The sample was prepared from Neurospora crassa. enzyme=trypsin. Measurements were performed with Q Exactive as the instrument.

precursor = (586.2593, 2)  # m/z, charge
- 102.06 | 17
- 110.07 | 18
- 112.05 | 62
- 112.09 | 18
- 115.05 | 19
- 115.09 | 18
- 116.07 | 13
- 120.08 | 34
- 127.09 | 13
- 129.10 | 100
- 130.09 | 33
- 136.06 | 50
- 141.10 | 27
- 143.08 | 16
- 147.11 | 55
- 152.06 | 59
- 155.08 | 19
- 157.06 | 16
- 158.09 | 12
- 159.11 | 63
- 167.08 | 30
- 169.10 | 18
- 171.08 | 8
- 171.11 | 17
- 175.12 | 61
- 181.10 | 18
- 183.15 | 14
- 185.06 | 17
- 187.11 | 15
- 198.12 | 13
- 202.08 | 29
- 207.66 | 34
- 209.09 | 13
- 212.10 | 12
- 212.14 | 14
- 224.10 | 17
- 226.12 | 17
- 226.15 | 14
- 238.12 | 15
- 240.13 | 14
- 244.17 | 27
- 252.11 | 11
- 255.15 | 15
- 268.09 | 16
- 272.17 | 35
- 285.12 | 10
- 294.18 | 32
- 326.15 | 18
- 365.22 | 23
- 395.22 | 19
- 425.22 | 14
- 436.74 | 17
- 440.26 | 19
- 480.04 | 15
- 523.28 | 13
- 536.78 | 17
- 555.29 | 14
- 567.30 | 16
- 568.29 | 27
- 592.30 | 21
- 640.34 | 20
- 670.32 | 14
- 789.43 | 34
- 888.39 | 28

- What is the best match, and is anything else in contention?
  SNT[Phospho]PNNVAFK (99%)

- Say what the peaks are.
  120.08 is immonium F, 129.10 is y1-H2O, 130.09 is y1-NH3, 147.11 is y1, 185.06 is b2-NH3, 202.08 is b2, 285.12 is b3-H3PO4, 294.18 is y2, 365.22 is y3, 395.22 is y7(2+), 436.74 is y8-H3PO4(2+), 789.43 is y7

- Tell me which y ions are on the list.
  y1, y2, y3 and y7.

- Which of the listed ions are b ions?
  b2.

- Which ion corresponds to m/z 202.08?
  m/z 202.08 represents b2, namely the first 2 residues (SN), charge 1+.

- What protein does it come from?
  Mitochondrial outer membrane protein porin (B7H23.070, P07144), residues 33 to 42.